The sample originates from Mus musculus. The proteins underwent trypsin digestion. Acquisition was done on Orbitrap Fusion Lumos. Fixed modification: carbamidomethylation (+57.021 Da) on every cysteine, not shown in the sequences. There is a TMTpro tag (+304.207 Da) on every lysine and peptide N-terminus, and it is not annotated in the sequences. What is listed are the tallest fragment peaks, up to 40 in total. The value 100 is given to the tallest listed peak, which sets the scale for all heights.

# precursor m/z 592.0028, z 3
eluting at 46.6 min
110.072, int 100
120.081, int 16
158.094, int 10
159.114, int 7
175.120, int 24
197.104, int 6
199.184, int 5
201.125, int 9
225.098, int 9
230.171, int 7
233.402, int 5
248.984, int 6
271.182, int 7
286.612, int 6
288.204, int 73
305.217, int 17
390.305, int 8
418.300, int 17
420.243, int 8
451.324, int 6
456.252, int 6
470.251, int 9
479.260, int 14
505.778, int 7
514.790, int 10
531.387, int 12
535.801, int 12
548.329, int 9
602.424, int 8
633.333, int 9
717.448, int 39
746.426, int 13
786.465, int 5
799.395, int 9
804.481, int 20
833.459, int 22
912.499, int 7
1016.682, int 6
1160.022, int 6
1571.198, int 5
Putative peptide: LLADSHSLVMDLR (confidence 0.99)
Mods: only the fixed ones; Elemental formula: C71[13C]7H133N19[15N]2O23S; Precursor mass error: +4.9 ppm; Matched intensity: 70%; Bond coverage: 9 of 12; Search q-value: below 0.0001; Protein match: Microtubule cross-linking factor 1 (Mtcl1, Q3UHU5); Position in protein: 1211-1223; Taxon: Mus musculus; Stretches of unproven order: L8-D11
Ion assignments: 110.072 = Imm-H, 158.094 = y_1-NH3, 175.120 = y_1, 197.104 = int. SH-CO, 201.125 = int. SL, 225.098 = int. SH, 288.204 = y_2, 305.217 = tag ion, 390.305 = a_1, 418.300 = b_1, 514.790 = b_7(2+), 531.387 = b_2, 602.424 = b_3, 717.448 = b_4, 746.426 = y_6, 786.465 = b_5-H2O, 804.481 = b_5, 833.459 = y_7